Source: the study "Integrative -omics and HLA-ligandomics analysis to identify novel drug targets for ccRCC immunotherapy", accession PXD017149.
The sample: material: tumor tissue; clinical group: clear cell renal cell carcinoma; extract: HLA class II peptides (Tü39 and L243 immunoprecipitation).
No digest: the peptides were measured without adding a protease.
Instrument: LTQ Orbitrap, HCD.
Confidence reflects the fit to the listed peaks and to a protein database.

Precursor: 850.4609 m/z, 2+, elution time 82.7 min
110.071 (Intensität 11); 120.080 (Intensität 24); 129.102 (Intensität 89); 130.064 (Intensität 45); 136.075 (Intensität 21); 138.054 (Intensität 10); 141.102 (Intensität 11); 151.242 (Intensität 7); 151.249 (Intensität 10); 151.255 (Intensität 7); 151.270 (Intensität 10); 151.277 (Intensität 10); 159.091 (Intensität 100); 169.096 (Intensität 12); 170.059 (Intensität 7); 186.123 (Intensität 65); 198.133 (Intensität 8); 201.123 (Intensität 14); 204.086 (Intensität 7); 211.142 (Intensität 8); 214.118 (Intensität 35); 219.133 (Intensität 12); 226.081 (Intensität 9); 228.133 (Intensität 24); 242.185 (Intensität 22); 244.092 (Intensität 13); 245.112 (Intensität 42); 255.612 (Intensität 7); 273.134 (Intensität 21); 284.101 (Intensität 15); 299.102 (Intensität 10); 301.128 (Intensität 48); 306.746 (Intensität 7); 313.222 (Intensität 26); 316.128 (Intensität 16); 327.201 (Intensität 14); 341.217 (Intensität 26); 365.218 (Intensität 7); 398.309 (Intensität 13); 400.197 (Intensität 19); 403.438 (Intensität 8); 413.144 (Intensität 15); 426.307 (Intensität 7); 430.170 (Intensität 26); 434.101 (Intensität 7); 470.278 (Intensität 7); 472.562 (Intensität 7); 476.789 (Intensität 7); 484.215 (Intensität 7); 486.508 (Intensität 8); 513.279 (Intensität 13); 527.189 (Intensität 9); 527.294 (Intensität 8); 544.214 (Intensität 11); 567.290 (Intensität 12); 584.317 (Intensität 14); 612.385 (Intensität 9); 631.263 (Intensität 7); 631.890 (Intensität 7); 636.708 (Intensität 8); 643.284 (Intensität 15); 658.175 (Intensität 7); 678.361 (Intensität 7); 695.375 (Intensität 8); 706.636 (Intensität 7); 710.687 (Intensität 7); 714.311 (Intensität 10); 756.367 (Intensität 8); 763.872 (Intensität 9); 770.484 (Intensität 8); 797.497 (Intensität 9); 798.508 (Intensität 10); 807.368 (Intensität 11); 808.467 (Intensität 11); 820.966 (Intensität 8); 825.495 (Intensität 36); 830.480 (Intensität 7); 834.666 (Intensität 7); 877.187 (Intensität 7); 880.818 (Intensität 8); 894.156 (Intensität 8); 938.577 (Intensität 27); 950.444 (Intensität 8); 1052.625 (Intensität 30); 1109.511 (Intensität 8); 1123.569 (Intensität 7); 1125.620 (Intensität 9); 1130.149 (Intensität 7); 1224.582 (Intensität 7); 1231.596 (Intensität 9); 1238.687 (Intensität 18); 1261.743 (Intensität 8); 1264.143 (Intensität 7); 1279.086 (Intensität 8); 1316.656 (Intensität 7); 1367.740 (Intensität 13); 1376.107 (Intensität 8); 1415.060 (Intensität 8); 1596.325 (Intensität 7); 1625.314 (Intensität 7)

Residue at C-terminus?
Threonine (T)

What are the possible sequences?
LKAIWNVINWENVT
How sure: 99%
Also possible: n/a

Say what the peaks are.
y2 = 219.133, b2 = 242.185, b3 = 313.222, b4 = 426.307, b5 = 612.385, b7 = 825.495, b8 = 938.577, b9 = 1052.625, b11 = 1367.740, y2-H2O = 201.123, b7-NH3 = 808.467, a4 = 398.309, a7 = 797.497, internal-NVI = 327.201, internal-WNV = 400.197, internal-NWE = 430.170, internal-IWNV = 513.279, internal-NWEN = 544.214, imm W = 159.091

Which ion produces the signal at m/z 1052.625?
For m/z 1052.625, the assignment is b9: the first 9 residues (LKAIWNVIN), charge 1+.

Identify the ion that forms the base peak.
The m/z 159.091 peak is imm W, meaning the immonium ion of tryptophan.

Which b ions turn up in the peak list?
b2, b3, b4, b5, b7, b8, b9 and b11.

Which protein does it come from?
Superoxide dismutase [Mn], mitochondrial (SOD2, P04179), residues 201 to 214.